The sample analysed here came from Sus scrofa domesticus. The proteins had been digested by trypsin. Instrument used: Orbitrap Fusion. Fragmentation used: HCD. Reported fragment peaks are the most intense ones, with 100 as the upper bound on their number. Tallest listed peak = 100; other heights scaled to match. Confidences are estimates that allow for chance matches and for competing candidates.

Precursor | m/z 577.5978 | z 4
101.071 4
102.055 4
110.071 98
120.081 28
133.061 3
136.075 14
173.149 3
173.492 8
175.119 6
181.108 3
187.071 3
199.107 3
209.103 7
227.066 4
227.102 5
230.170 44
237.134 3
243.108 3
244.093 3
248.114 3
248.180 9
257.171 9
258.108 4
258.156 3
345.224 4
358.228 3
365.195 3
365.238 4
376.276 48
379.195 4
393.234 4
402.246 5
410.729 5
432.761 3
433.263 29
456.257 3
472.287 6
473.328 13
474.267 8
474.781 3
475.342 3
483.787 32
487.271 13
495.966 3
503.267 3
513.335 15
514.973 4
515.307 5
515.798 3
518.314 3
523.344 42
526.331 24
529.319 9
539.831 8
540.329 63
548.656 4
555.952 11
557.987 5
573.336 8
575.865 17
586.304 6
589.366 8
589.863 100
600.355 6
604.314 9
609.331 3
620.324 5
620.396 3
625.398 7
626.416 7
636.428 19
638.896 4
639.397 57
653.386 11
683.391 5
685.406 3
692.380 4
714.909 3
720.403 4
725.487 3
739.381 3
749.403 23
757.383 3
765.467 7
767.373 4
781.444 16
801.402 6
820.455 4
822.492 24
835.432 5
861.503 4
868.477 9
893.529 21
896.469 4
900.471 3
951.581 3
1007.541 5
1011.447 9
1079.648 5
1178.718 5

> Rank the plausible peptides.
[+229.1629]-YK[+229.1629]DTIVVHAGELFK[+229.1629] - near certain, 99%

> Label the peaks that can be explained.
Imm-E = 102.055, Imm-H = 110.071, Imm-F = 120.081, Imm-Y = 136.075, int HA-CO = 181.108, int GE = 187.071, int HA = 209.103, tag ion = 230.170, int VH = 237.134, int AGE = 258.108, int VHAG = 365.195, a1 = 365.238, y1 = 376.276, b1 = 393.234, b3++ = 433.263, b8+++ = 472.287, b4-H2O++ = 474.781, b4++ = 483.787, b9+++ = 495.966, b10+++ = 514.973, b10+++ isotope = 515.307, y7++ = 515.798, y2 = 523.344, b5++ = 540.329, b11+++ = 557.987, prec-NH3++++ = 573.336, b6++ = 589.863, y3 = 636.428, b7++ = 639.397, y4 = 765.467, y5 = 822.492, y6 = 893.529, b5 = 1079.648, b6 = 1178.718
Likely co-fragmented peptide: [+229.1629]-YFLQPEVLHK[+229.1629] (3+, m/z 578.01): y2 = 513.335, y3 = 626.416, b3 = 653.386, y4 = 725.487, b4 = 781.444, y6 = 951.581, b6 = 1007.541